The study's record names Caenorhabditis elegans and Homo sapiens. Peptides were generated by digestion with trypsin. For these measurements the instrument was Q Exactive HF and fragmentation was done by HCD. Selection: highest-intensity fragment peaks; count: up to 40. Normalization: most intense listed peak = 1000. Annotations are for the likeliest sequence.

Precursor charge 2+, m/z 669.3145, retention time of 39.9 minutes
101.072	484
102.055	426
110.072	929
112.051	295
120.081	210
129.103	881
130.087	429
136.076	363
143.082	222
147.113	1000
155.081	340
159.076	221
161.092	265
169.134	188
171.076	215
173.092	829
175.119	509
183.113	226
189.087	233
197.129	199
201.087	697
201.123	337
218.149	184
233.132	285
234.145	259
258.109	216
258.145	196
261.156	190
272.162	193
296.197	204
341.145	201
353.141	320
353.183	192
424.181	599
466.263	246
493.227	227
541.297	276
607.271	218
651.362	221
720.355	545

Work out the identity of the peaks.
129.103	y1-H2O+
130.087	y1-NH3+
147.113	y1+
161.092	a2+
171.076	b2-H2O+
189.087	b2+
234.145	y2+
258.109	b3-H2O+
493.227	y5+
607.271	y6+
720.355	y7+

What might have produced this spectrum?
TSSDNILNSGDSK (99%)

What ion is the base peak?
The peak at m/z 147.113 is y1+: the last residue (K), charge 1+.

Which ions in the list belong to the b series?
b2.